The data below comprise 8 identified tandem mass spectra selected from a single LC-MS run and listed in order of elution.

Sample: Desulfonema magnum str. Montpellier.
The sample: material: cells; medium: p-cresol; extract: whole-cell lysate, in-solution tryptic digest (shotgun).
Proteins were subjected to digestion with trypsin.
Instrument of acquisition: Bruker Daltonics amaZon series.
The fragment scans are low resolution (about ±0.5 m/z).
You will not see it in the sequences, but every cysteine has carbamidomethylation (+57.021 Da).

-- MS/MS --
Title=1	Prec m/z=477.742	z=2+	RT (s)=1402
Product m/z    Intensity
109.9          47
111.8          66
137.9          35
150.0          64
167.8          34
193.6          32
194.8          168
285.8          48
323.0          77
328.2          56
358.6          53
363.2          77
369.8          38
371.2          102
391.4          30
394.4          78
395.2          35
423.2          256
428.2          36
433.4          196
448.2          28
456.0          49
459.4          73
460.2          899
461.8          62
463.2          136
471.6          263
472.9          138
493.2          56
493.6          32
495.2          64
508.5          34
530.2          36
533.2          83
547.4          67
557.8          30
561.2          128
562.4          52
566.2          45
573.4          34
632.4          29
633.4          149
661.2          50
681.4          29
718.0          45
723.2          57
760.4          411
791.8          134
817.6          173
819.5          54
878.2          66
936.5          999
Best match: HGQAVMVGR
Estimated probability: 0.99
Ion assignments: 194.8 is b_2, 323.0 is b_3, 493.2 is b_5, 561.2 is y_5, 632.4 is y_6, 723.2 is b_7, 760.4 is y_7, 817.6 is y_8

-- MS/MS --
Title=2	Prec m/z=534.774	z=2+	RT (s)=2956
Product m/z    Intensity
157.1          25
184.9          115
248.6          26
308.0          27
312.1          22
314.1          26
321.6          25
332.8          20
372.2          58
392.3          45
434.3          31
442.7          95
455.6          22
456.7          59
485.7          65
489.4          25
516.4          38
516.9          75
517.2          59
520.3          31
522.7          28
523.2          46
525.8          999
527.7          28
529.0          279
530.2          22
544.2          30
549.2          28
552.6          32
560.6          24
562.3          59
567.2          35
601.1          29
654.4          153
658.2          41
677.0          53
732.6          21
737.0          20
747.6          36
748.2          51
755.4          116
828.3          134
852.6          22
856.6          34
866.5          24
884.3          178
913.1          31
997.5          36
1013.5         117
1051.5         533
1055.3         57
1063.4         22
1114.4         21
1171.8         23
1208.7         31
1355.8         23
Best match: ALETFDASSK
Estimated probability: 0.99
Ion assignments: 157.1 is a_2, 184.9 is b_2, 314.1 is b_3, 392.3 is y_4, 442.7 is y_8++, 525.8 is prec-H2O++, 544.2 is b_5-H2O, 562.3 is b_5, 654.4 is y_6, 748.2 is b_7, 755.4 is y_7, 884.3 is y_8, 997.5 is y_9

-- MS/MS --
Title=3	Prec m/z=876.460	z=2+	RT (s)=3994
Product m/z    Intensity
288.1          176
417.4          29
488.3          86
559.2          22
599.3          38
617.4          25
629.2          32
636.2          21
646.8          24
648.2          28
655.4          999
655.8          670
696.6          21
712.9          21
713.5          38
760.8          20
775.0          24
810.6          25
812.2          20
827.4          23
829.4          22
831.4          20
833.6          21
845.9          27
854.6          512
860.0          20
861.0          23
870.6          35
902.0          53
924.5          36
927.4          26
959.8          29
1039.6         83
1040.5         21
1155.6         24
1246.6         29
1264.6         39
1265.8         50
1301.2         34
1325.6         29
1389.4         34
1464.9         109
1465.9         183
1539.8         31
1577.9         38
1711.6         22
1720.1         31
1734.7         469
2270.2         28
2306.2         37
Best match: TLLDRNPNPNEAEIR
Estimated probability: 0.99
Ion assignments: 288.1 is y_2, 417.4 is y_3, 488.3 is y_4, 617.4 is y_5, 655.4 is y_11++, 696.6 is b_6-NH3, 712.9 is y_12++, 1039.6 is y_9, 1040.5 is y_9 isotope, 1246.6 is b_11-H2O, 1264.6 is b_11, 1464.9 is b_13, 1577.9 is b_14

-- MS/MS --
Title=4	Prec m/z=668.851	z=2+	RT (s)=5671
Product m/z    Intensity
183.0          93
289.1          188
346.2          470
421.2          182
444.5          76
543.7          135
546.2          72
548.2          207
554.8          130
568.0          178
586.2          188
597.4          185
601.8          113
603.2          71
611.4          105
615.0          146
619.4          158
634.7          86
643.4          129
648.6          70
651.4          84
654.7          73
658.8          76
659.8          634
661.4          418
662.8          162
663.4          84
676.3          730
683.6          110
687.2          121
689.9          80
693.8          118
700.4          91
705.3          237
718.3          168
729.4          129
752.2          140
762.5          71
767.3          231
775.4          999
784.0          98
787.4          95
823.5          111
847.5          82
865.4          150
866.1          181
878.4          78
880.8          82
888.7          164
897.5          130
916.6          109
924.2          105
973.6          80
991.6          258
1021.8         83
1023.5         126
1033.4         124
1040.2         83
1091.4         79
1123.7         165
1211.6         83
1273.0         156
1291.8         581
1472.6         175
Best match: IDGYLVGCIGNR
Estimated probability: 0.99
Ion assignments: 289.1 is y_2, 346.2 is y_3, 421.2 is a_4, 554.8 is y_10++, 603.2 is y_11-H2O++, 619.4 is y_5, 643.4 is b_6-H2O, 659.8 is prec-H2O++, 661.4 is b_6, 676.3 is y_6, 700.4 is b_7-H2O, 718.3 is b_7, 775.4 is y_7, 878.4 is b_8, 888.7 is y_8, 973.6 is b_9-H2O, 991.6 is b_9, 1091.4 is y_10-NH3

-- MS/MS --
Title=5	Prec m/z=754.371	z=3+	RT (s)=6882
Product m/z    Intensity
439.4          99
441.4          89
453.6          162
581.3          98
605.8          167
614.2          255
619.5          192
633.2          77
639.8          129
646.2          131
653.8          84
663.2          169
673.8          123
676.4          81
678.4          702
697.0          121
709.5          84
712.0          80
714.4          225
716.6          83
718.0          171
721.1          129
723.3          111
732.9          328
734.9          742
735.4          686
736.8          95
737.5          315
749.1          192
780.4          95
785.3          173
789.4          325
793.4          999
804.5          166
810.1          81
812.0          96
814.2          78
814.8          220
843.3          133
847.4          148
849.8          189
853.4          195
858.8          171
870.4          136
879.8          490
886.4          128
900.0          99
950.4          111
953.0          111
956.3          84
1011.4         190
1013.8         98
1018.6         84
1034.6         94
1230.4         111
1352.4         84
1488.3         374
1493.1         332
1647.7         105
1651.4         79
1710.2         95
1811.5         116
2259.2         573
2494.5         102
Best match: IENFERPPMIQIPEYQEK
Estimated probability: 0.99
Ion assignments: 614.2 is b_10++, 633.2 is b_5, 639.8 is y_10++, 673.8 is y_16+++, 678.4 is b_11++, 734.9 is b_12++, 736.8 is y_12++, 789.4 is b_6, 793.4 is y_6, 814.8 is y_13++, 870.4 is y_14-H2O++, 879.8 is y_14++, 886.4 is b_7, 953.0 is y_15++, 1034.6 is y_8

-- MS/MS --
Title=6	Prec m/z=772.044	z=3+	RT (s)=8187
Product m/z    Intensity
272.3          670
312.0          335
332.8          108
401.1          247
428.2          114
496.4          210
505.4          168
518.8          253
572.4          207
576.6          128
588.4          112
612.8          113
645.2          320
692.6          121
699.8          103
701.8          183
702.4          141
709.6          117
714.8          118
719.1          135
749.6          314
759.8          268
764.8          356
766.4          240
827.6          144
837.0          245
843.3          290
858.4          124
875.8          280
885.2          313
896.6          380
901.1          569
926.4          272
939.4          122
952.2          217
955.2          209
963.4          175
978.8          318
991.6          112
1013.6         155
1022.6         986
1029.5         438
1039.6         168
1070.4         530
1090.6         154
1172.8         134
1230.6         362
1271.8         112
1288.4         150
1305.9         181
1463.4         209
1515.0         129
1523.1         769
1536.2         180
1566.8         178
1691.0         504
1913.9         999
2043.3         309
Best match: IVTTETTNMVSGAIFGQYEPR
Estimated probability: 0.90
Ion assignments: 272.3 is y_2, 496.4 is b_9++ or y_8-H2O++, 505.4 is y_8++, 612.8 is y_11++, 692.6 is y_5, 719.1 is y_13-H2O++, 749.6 is y_6, 766.4 is prec-H2O+++, 896.6 is y_7, 991.6 is b_9, 1070.4 is b_20++, 1090.6 is b_10, 1305.9 is b_13, 1913.9 is b_18, 2043.3 is b_19

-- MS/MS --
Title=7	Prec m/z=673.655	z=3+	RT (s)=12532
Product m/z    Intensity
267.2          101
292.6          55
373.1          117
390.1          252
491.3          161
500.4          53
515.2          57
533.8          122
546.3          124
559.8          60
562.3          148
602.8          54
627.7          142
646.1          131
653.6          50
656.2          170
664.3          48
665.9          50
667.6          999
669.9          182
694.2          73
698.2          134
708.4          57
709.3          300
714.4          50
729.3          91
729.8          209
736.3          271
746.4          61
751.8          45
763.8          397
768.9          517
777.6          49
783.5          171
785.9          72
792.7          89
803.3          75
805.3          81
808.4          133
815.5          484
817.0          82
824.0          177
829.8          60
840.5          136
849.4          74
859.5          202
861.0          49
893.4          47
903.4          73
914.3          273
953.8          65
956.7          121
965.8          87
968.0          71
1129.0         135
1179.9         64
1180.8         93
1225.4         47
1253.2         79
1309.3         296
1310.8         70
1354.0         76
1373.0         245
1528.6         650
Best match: LGMLDPLYYLMFATNEK
Estimated probability: 0.99
Ion assignments: 373.1 is y_3-NH3, 390.1 is y_3, 491.3 is y_4, 533.8 is b_9++, 562.3 is y_5, 656.2 is b_11++, 667.6 is prec-H2O+++, 709.3 is y_6, 729.8 is b_12++, 815.5 is b_14++, 840.5 is y_7, 859.5 is y_14++, 903.4 is b_8, 1179.9 is b_10, 1310.8 is b_11, 1528.6 is b_13

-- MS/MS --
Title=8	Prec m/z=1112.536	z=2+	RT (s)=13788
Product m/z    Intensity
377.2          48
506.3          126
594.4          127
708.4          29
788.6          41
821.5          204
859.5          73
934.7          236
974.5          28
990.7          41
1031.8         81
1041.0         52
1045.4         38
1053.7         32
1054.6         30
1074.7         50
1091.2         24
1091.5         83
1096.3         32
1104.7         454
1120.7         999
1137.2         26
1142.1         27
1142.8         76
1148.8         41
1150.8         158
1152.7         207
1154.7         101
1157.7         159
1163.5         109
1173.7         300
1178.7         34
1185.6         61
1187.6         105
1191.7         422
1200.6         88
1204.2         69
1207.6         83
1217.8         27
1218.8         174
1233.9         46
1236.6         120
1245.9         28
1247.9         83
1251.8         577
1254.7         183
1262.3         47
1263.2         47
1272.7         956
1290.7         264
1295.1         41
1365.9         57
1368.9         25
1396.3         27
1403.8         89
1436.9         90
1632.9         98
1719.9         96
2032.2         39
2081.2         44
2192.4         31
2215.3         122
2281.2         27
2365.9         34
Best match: ADVIEFIANMSVLDLSEMVK
Estimated probability: 0.90
Ion assignments: 377.2 is y_3, 506.3 is y_4, 788.6 is b_7, 821.5 is y_7, 859.5 is b_8, 934.7 is y_8, 1104.7 is b_10, 1120.7 is y_10, 1173.7 is b_11-H2O, 1191.7 is b_11, 1233.9 is y_11-H2O, 1251.8 is y_11, 1272.7 is b_12-H2O, 1290.7 is b_12, 1365.9 is y_12, 1403.8 is b_13, 1436.9 is y_13